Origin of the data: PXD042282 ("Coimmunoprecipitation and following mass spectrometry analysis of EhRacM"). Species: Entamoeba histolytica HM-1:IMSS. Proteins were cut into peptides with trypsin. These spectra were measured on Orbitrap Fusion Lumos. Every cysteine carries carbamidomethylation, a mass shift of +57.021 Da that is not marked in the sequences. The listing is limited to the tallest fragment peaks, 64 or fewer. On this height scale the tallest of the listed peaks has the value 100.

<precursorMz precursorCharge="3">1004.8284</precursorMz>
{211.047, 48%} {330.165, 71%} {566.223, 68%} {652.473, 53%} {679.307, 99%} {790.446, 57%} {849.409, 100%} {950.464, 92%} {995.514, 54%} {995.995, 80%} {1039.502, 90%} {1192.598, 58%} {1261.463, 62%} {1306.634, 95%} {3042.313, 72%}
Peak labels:
m/z 566.223: y5+
m/z 679.307: y6+
m/z 849.409: y8+
m/z 950.464: y9+
m/z 1192.598: y11+
m/z 1306.634: y12+
m/z 1039.502: b11+
m/z 330.165: internal ETV
What it could be:
1) GVPVIACNNGGPLETVQNELTGLLCDGSK	fairly high
Elemental formula: C126H210N36O45S2; Theoretical neutral mass: 3011.4692 Da; Mass error: -1.9 ppm; Explained intensity: 61%; Backbone bonds with an ion: 7 of 28; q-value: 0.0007; Residues the ladder does not order: G1-G11, P12-Q17, E19-L20, G22-L23, C25-K29